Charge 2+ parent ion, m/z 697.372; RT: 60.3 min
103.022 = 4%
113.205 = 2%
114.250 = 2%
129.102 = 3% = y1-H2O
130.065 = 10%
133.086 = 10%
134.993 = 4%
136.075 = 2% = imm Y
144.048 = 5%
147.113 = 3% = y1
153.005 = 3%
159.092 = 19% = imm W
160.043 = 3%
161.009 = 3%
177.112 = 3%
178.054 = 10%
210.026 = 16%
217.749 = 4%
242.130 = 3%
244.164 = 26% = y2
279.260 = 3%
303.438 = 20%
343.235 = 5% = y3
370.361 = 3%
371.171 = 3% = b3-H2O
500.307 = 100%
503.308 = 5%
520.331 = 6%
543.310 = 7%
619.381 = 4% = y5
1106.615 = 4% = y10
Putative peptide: WTTSEGLYIVPK
Match probability: 90%
Could also be: none
Share of listed intensity explained: 23% | Cleavages seen: 5 of 11 | Organism: Drosophila virilis | Order taken from the database: W1-T2, T3-L7, Y8-I9

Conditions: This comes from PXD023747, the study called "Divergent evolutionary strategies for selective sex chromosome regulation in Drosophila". The sample was sourced from Drosophila virilis. Sample conditions: treatment: FLAG pull-down of MSL2vir-FLAG; extract: anti-FLAG affinity purification, on-bead tryptic digest. Proteins were proteolysed with trypsin. Setup: Q Exactive HF, HCD.